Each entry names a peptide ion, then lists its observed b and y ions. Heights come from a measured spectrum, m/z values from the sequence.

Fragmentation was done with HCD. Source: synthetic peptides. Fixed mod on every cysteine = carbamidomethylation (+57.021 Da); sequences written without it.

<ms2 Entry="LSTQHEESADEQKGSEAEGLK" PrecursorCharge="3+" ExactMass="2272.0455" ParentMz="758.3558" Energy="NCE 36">
<mz_values>790.394 147.113 317.218 918.489 1098.470 922.419 517.298 696.331 825.374 567.289 733.373 201.123 446.261 1227.512 260.197 646.341 459.748 1355.571 912.406 789.368 853.889 983.443 1175.590 724.847 1290.617 1448.686 549.739 588.299 681.331 1046.548</mz_values>
<intensity_values>1000 370 330 320 240 210 180 150 150 140 130 120 120 120 100 100 90 90 80 70 70 70 50 30 30 30 20 20 20 20</intensity_values>
<ion>"y8+" "y1+" "y3+" "y9+" "b10+" "y17++" "y5+" "b6+" "b7+" "b5+" "y7+" "b2+" "y4+" "b11+" "y2+" "y6+" "y9++" "b12+" "b8+" "y15++" "y16++" "b9+" "y11+" "y14++" "y12+" "y14+" "b10++" "y11++" "y13++" "y10+"</ion>
</ms2>

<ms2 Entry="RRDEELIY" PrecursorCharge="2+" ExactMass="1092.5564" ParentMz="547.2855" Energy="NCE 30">
<mz_values>456.749 400.206 343.664 182.081 428.236 279.143 295.165 799.406 313.210 666.334 557.279 686.322 912.490</mz_values>
<intensity_values>1000 630 390 150 110 100 100 70 30 30 20 20 20</intensity_values>
<ion>"b7++" "b6++" "b5++" "y1+" "b3+" "b4++" "y2+" "b6+" "b2+" "y5+" "b4+" "b5+" "b7+"</ion>
</ms2>

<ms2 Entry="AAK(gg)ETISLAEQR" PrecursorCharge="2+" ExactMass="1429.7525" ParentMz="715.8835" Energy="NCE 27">
<mz_values>1046.548 917.505 703.373 644.846 385.219 816.457 503.257 514.262 728.394 616.341 303.178 432.220 680.365 615.310 175.119 815.426 928.510 999.547 1128.589 1288.686 1256.648 143.081</mz_values>
<intensity_values>1000 910 860 770 640 410 320 250 240 230 180 150 150 120 70 70 70 50 50 30 20 10</intensity_values>
<ion>"y9+" "y8+" "y6+" "y10++" "b3+" "y7+" "y4+" "b4+" "b6+" "y5+" "y2+" "y3+" "y11++" "b5+" "y1+" "b7+" "b8+" "b9+" "b10+" "y10+" "b11+" "b2+"</ion>
</ms2>

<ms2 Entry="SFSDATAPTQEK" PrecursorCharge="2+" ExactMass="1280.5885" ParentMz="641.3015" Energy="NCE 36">
<mz_values>602.314 1047.495 235.108 673.352 774.399 845.436 505.262 960.463 404.214 322.140 147.113 276.155</mz_values>
<intensity_values>1000 350 340 280 210 170 100 100 90 60 50 40</intensity_values>
<ion>"y5+" "y10+" "b2+" "y6+" "y7+" "y8+" "y4+" "y9+" "y3+" "b3+" "y1+" "y2+"</ion>
</ms2>

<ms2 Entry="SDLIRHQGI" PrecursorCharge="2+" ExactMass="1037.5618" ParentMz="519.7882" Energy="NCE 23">
<mz_values>425.730 418.759 454.241 722.394 610.342 723.426 316.150 317.182 585.336 836.510 476.272 203.066 362.217 429.234 850.453 132.102 189.123 361.701</mz_values>
<intensity_values>1000 901 703 604 374 319 220 209 176 110 66 55 55 44 44 33 33 33</intensity_values>
<ion>"b7++" "y7++" "y4+" "b6+" "y5+" "y6+" "b3+" "y3+" "b5+" "y7+" "y8++" "b2+" "y6++" "b4+" "b7+" "y1+" "y2+" "b6++"</ion>
</ms2>

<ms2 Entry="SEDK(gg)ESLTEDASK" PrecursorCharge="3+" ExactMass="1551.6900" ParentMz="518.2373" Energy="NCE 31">
<mz_values>650.299 549.251 217.082 420.209 850.415 147.113 763.383 790.321 234.145 305.182 668.815 325.653 574.247 979.458 611.302 703.289 332.109 903.405 382.195 395.664 733.336 352.148 502.730 567.251</mz_values>
<intensity_values>1000 370 300 270 190 170 150 150 130 130 110 100 100 100 50 50 40 40 20 20 20 10 10 10</intensity_values>
<ion>"y6+" "y5+" "b2+" "y4+" "y8+" "y1+" "y7+" "b6+" "y2+" "y3+" "y11++" "y6++" "b4+" "y9+" "y10++" "b5+" "b3+" "b7+" "y7++" "b6++" "y12++" "b5++" "b8++" "b9++"</ion>
</ms2>

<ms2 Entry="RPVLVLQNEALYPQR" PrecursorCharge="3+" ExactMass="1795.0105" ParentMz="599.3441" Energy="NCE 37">
<mz_values>565.382 400.230 563.294 747.415 676.378 678.466 806.525 466.314 175.119 990.500 876.457 920.568 525.309 200.619 1049.610 1120.647 460.787 339.737 353.230 303.178 403.766 254.161 282.150 283.195 1118.559 1233.731</mz_values>
<intensity_values>1000 820 710 670 630 550 390 320 290 210 170 160 120 100 100 90 80 70 70 50 40 30 30 30 30 30</intensity_values>
<ion>"b5+" "y3+" "y4+" "y6+" "y5+" "b6+" "b7+" "b4+" "y1+" "y8+" "y7+" "b8+" "b9++" "y3++" "b9+" "b10+" "b8++" "b6++" "b3+" "y2+" "b7++" "b2+" "y4++" "b5++" "y9+" "b11+"</ion>
</ms2>

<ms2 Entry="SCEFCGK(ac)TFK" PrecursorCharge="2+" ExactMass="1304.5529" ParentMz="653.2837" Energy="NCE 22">
<mz_values>1058.498 929.455 248.070 782.387 377.113 622.356 609.768 395.229 524.181 294.181 684.212 147.113 911.339 1159.455 565.334 1012.386 529.752 741.233</mz_values>
<intensity_values>1000 700 680 530 430 360 210 190 170 100 90 80 80 50 40 40 30 20</intensity_values>
<ion>"y8+" "y7+" "b2+" "y6+" "b3+" "y5+" "y9++" "y3+" "b4+" "y2+" "b5+" "y1+" "b7+" "b9+" "y4+" "b8+" "y8++" "b6+"</ion>
</ms2>

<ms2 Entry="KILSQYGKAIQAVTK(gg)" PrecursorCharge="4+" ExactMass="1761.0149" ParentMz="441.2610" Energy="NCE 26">
<mz_values>362.203 651.382 261.156 551.835 615.864 570.361 532.309 495.293 355.270 410.912 461.272 733.424 181.605 501.296 231.140 515.306 242.186 442.302 486.795 790.446 989.578 131.081 367.216 434.591 596.838 700.917 704.383 918.541 285.684</mz_values>
<intensity_values>1000 480 360 300 260 170 110 100 90 80 80 80 50 50 40 40 30 30 30 30 30 20 20 20 20 20 20 20 10</intensity_values>
<ion>"y2+" "b12++" "y1+" "b10++" "b11++" "b5+" "y4+" "b9++" "b3+" "b11+++" "y3+" "b6+" "y2++" "b14+++" "y3++" "y9++" "b2+" "b4+" "y8++" "b7+" "b9+" "y1++" "b6++" "b12+++" "y10++" "b13++" "y12++" "b8+" "b5++"</ion>
</ms2>

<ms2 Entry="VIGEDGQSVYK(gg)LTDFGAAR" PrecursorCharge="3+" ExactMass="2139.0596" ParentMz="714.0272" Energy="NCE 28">
<mz_values>964.461 737.358 850.442 1255.643 521.283 213.160 636.310 1092.580 374.215 628.325 871.429 1441.743 813.915 1021.003 1354.711 935.950 546.793 270.181 721.375 175.119 246.156 317.193 786.363 885.431 399.224 514.251 677.859 1048.495 699.331 785.405 702.362 947.963</mz_values>
<intensity_values>1000 670 560 440 380 350 330 250 170 150 140 140 130 110 100 90 80 70 70 60 50 40 40 40 30 30 30 30 20 20 10 10</intensity_values>
<ion>"y17++" "y7+" "y8+" "y10+" "y5+" "b2+" "y6+" "y9+" "y4+" "y10++" "y15++" "y12+" "y14++" "y18++" "y11+" "y16++" "y9++" "b3+" "y12++" "y1+" "y2+" "y3+" "b8+" "b9+" "b4+" "b5+" "y11++" "b10+" "b7+" "y13++" "b12++" "b17++"</ion>
</ms2>

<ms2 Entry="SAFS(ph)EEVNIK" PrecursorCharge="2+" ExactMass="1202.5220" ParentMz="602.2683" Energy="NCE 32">
<mz_values>602.351 147.113 159.076 374.240 898.392 473.308 731.393 260.197 523.234 306.145</mz_values>
<intensity_values>1000 530 460 360 330 310 240 180 150 50</intensity_values>
<ion>"y5+" "y1+" "b2+" "y3+" "y7+" "y4+" "y6+" "y2+" "y8++" "b3+"</ion>
</ms2>

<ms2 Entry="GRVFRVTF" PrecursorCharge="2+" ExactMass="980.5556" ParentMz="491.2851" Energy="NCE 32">
<mz_values>768.440 308.688 669.372 166.086 267.134 408.746 214.130 460.267 522.303 313.198 358.222 462.774 384.724 366.202</mz_values>
<intensity_values>1000 702 617 596 532 426 298 213 213 128 128 85 43 21</intensity_values>
<ion>"y6+" "b5++" "y5+" "y1+" "y2+" "b7++" "b2+" "b4+" "y4+" "b3+" "b6++" "y7++" "y6++" "y3+"</ion>
</ms2>

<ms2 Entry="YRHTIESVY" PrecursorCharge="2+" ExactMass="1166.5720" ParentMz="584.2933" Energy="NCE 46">
<mz_values>320.172 457.231 182.081 558.278 800.405 279.643 671.362 497.224 887.437 336.185 281.150</mz_values>
<intensity_values>1000 842 829 750 605 408 290 132 132 92 79</intensity_values>
<ion>"b2+" "b3+" "y1+" "b4+" "b6+" "b4++" "b5+" "y4+" "b7+" "b5++" "y2+"</ion>
</ms2>